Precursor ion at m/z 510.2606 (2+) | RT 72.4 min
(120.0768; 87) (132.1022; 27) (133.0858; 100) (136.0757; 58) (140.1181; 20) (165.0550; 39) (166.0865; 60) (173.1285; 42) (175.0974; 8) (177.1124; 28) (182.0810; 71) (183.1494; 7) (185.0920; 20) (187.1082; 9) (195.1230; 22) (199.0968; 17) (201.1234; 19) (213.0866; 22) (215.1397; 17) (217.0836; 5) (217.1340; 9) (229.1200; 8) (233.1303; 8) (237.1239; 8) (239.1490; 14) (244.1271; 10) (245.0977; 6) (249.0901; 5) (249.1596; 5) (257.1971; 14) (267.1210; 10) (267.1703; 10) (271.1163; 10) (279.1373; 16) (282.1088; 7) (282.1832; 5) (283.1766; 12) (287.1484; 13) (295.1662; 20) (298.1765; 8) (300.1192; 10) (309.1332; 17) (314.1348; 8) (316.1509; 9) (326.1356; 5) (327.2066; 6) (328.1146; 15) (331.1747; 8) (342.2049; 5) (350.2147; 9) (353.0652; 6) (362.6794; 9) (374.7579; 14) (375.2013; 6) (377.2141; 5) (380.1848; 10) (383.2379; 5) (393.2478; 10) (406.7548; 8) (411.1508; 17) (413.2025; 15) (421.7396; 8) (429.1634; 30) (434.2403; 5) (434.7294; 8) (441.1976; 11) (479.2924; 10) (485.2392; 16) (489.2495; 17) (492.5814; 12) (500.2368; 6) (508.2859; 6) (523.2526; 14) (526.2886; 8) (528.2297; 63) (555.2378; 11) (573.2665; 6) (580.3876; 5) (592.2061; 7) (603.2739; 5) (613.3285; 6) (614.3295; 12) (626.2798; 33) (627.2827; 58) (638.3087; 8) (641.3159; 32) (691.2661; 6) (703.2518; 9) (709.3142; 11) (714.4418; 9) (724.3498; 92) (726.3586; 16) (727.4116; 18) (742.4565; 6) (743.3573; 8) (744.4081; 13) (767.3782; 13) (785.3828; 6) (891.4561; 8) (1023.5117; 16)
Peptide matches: {"DPDLNAVLY": "99%"}
Monoisotopic mass: 1018.4971 Da | Precursor mass error: +9.3 ppm | Cleavages seen: 7 of 8 | Protein match: Tetratricopeptide repeat protein 4 (TTC4, O95801) | Position in protein: 112-120 | Precursor neutral mass: 1018.507 Da
Annotation:
- 182.0810: y(1)
- 136.0757: imm. Y
- 626.2798: b(6)
- 213.0866: b(2)
- 185.0920: a(2)
- 295.1662: y(2)
- 328.1146: b(3)
- 413.2025: a(4)
- 441.1976: b(4)
- 555.2378: b(5)
- 300.1192: a(3)

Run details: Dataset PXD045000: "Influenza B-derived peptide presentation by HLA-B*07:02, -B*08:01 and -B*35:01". This sample is of Homo sapiens origin. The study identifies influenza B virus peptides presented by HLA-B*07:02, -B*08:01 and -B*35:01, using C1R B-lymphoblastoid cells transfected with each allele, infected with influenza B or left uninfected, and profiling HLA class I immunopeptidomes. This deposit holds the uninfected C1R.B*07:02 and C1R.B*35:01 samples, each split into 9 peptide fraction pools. Sample conditions: strain: C1R.B*35:01; material: B-lymphoblastoid cells; genotype: transfected with HLA-B*35:01; treatment: uninfected; extract: HLA class I peptides immunopurified with W6/32 antibody; fraction: pool 2. These are peptides measured without any protease digest. The mass spectrometer used for acquisition was Q Exactive.